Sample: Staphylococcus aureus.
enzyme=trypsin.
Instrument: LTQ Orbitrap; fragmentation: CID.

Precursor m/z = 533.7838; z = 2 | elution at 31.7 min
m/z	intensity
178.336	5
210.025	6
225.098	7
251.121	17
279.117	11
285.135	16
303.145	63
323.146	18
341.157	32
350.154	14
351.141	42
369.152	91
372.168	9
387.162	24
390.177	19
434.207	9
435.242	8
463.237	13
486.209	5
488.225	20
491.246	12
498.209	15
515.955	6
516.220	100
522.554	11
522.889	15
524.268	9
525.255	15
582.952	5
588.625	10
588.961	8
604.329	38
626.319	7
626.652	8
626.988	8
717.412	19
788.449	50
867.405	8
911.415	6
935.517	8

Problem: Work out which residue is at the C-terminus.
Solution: K, that is, lysine.

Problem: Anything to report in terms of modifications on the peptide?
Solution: No reportable modification.

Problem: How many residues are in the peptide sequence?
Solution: 10 residues.

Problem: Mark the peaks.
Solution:
m/z 251.121: a_2
m/z 279.117: b_2
m/z 350.154: b_3
m/z 435.242: a_4
m/z 463.237: b_4
m/z 491.246: y_5
m/z 604.329: y_6
m/z 717.412: y_7
m/z 788.449: y_8
m/z 935.517: y_9

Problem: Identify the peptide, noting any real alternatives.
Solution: MFAIIETGGK
Chance of being right: 0.99
Runners-up: none found

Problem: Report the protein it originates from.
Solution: Large ribosomal subunit protein bL21 (rplU, Q93EP0), residues 1 to 10.

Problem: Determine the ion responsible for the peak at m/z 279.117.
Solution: What appears at m/z 279.117 is b_2, namely the first 2 residues (MF), charge 1+.

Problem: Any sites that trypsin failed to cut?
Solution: No missed sites.